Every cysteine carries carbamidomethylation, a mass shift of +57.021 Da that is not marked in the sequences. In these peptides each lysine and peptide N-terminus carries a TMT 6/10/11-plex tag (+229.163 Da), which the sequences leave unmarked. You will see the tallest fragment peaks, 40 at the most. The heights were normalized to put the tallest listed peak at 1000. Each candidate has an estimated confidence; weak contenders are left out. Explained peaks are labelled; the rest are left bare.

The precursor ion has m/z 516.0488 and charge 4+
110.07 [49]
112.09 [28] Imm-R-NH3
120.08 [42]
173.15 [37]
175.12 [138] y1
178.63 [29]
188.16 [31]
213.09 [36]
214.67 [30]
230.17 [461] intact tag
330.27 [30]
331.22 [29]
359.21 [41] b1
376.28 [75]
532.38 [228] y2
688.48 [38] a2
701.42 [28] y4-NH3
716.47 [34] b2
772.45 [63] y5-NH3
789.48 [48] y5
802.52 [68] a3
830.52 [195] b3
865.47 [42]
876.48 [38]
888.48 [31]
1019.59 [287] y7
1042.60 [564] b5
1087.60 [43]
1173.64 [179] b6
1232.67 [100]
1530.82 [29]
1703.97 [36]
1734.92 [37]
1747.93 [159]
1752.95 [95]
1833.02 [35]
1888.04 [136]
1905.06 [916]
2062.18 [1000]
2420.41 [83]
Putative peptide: EKNPDMVAGEKR
Match probability: 99%
Runners-up: none
Formula: C80[13C]12H156N21[15N]3O26S; Precursor mass error: +0.2 ppm; Share of listed intensity explained: 43%; Bonds covered: 8 of 11; Protein match: Eukaryotic translation initiation factor 2 subunit 2 (EIF2S2, P20042); Precursor neutral mass: 2060.166 Da; Order not fixed by the main ion series: P4-D5, A8-E10

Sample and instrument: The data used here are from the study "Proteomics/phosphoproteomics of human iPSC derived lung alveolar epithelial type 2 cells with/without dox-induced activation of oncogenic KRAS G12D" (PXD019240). The sample material stems from Homo sapiens. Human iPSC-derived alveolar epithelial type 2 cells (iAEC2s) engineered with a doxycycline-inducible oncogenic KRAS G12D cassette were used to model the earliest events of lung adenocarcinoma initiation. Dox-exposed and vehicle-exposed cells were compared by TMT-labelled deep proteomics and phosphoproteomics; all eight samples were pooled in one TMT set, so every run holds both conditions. Sample details: strain: iPSC line with NKX2-1 GFP and SFTPC tdTomato reporters; material: iPSC-derived alveolar epithelial type 2 cells; genotype: doxycycline-inducible KRAS G12D in AAVS1; extract: whole proteome; tmt mix: doxycycline vs vehicle. The peptides come from proteins digested with trypsin. Acquired on Q Exactive HF-X. Processing: isotope clusters collapsed and converted to charge 1; other peaks left as measured.